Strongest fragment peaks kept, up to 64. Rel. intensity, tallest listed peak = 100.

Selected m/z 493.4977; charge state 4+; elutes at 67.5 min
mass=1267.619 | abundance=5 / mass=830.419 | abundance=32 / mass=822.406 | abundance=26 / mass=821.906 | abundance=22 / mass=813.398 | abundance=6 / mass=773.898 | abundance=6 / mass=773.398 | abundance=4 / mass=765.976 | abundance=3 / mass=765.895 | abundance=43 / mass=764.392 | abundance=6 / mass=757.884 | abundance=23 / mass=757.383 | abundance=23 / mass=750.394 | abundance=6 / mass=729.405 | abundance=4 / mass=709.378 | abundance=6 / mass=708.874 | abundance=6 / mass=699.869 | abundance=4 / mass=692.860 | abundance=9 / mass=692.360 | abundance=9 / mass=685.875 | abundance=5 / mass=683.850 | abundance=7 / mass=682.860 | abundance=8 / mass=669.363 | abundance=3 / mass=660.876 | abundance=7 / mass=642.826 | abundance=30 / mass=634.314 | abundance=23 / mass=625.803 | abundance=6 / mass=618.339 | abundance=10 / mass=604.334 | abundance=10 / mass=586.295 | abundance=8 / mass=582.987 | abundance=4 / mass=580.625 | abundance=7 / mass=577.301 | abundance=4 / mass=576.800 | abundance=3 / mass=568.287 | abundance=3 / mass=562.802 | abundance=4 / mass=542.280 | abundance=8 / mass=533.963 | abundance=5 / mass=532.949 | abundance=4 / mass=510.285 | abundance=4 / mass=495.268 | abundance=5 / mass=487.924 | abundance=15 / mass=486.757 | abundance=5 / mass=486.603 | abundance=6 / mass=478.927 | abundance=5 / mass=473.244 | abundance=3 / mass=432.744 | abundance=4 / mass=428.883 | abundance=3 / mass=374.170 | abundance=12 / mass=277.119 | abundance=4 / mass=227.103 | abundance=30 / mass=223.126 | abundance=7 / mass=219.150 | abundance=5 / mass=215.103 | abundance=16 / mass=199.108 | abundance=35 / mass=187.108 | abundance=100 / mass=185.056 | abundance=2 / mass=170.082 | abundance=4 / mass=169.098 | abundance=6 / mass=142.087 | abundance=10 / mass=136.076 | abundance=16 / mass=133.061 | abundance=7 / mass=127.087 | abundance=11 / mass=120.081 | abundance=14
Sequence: DVPEFVPLARRHEEYN 99%
Modified residues: none
Error: -1.5 ppm
Share of listed intensity explained: 70%
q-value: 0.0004
Protein's organism: Trichoplusia ni
Precursor neutral mass: 1969.962 Da
Assigned peaks:
120.081,immonium F
133.061,y1
136.076,immonium Y
187.108,a2
199.108,PE-28 internal
215.103,b2
227.103,PE internal
277.119,EF internal
374.170,PEF internal
428.883,y10^3
562.802,b10^2
586.295,y14^3
634.314,y10-17^2
642.826,y10^2
683.850,y11-17^2
692.360,y11^2
692.860,y11^2 M+1
709.378,b12^2
757.383,y12-17^2
757.884,y12-17^2 M+1
765.895,y12^2
773.898,b13^2
821.906,y13-17^2
822.406,y13-17^2 M+1
830.419,y13^2
1267.619,y10-17

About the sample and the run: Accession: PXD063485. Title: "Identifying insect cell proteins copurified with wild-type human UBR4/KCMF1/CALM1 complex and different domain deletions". In terms of species, the sample is from Trichoplusia ni. Experimental condition: strain: High Five cells; material: purified recombinant human UBR4/KCMF1/CALM1 complex with copurified insect proteins; extract: HisTrap affinity and size-exclusion purification. Peptides were generated by digestion with Asp-N. Instrument: Orbitrap Exploris 480 (fragmentation by HCD).